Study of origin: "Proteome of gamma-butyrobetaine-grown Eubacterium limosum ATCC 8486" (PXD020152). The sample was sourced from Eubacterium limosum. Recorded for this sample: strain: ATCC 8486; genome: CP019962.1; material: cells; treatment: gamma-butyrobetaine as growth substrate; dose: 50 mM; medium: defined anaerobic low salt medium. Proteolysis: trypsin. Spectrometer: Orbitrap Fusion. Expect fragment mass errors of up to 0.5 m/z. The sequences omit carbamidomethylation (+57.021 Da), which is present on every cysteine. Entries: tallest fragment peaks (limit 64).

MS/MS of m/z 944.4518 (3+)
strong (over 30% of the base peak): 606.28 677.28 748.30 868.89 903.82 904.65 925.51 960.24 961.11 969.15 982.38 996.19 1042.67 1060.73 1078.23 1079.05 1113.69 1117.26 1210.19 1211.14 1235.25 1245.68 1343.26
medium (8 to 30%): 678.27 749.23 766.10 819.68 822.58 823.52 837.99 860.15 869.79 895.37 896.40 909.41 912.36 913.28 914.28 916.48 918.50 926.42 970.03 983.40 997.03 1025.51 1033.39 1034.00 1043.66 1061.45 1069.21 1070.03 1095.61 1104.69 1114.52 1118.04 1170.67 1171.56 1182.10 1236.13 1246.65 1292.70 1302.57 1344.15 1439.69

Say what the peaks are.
[(606.28, "y5"), (677.28, "y6"), (748.30, "y7"), (895.37, "y8"), (982.38, "y9"), (1095.61, "y10"), (819.68, "b14++"), (868.89, "b15++"), (969.15, "b17++"), (1042.67, "b18++"), (1078.23, "b19++"), (1113.69, "b20++"), (1170.67, "b21++"), (1235.25, "b22++"), (1292.70, "b23++"), (1343.26, "b24++"), (1069.21, "b19-H2O++"), (1104.69, "b20-H2O++"), (916.48, "b16-H2O++ or y16-H2O++"), (925.51, "y16++ or b16++"), (678.27, "y6 13C"), (749.23, "y7 13C"), (896.40, "y8 13C"), (983.40, "y9 13C")]

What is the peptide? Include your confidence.
RDELSGPVQDTFYEVISFAANEDTK
ID confidence: 0.99
Also possible: nothing close

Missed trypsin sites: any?
The sequence shows 1: after R1.

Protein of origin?
VWA domain-containing protein (B2M23_09145, A0AAC9W357), residues 556 to 580 (other genes whose proteins hold it: 1).

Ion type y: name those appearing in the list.
y5, y6, y7, y8, y9 and y10.